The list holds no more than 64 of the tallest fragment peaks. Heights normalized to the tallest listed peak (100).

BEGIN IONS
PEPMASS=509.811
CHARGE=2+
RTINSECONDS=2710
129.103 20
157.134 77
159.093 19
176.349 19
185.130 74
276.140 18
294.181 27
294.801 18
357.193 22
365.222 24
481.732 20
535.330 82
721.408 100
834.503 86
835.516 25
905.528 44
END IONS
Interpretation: LALWGLAFK [very high, 99%]
Chemical formula: C52H79N11O10; Explained intensity: 85%; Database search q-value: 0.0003; Source protein: UDP-glucose 6-dehydrogenase (C3Y92_12650, A0A4P6I2H5); Residues: 321-329; Observed mass: 1017.607 Da; Peptide ends: one end was not made by the enzyme; Order not fixed by the main ion series: G5-L6, F8-K9
Annotated peaks:
  129.10 y1-H2O
  157.13 a2
  159.09 imm W
  185.13 b2
  294.18 y2
  357.19 internal LWG
  365.22 y3
  535.33 y5
  721.41 y6
  834.50 y7
  905.53 y8

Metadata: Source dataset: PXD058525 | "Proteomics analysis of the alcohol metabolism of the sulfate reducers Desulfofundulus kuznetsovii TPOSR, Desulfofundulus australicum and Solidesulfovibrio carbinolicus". Recorded for this sample: material: cells; genotype: wild type; treatment: electron donor: methanol; dose: 20 mM; medium: sulfate basal medium with cobalt and vitamin B12; time: mid-exponential phase. Peptides were generated by digestion with trypsin. Setup: Orbitrap Exploris 480, HCD.